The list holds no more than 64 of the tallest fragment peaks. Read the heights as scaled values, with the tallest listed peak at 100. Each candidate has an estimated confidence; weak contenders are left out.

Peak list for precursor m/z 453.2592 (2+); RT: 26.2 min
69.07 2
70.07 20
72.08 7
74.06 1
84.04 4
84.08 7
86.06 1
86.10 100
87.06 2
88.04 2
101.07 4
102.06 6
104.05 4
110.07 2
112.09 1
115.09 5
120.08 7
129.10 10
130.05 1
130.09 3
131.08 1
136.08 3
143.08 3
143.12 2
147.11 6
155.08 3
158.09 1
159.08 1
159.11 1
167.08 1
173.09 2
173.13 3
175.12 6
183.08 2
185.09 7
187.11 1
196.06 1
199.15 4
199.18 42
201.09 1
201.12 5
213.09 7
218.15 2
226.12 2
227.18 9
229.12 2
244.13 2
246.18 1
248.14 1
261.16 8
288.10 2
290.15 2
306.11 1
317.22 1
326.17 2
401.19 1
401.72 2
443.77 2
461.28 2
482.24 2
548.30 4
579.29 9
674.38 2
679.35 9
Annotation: 84.08 -> K-NH3 immonium; 86.10 -> L/I immonium; 87.06 -> N immonium; 104.05 -> M immonium; 129.10 -> y1-H2O; 130.09 -> y1-NH3; 147.11 -> y1; 173.13 -> int. SI-CO; 199.18 -> a2; 201.12 -> int. SI; 227.18 -> b2; 244.13 -> y2-NH3; 261.16 -> y2; 288.10 -> int. MSS-H2O; 306.11 -> int. MSS; 461.28 -> y4; 548.30 -> y5; 679.35 -> y6
Likeliest peptide: LIMSSINK
Confidence: very strong
Formula: C39H72N10O12S
Calculated mass: 904.5052 Da
Mass error: -1.5 ppm
Matched intensity: 60%
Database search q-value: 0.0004
Order not fixed by the main ion series: S5-I6

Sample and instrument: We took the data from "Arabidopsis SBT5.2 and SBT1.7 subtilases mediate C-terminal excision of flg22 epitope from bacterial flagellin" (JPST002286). The sample: organism: Arabidopsis thaliana; strain: Columbia; material: submerged culture medium; genotype: wild type; medium: B5 liquid medium with 1% sucrose; extract: Lys-C/trypsin digest. The digestion used trypsin. MS/MS on Q Exactive, fragmentation by HCD.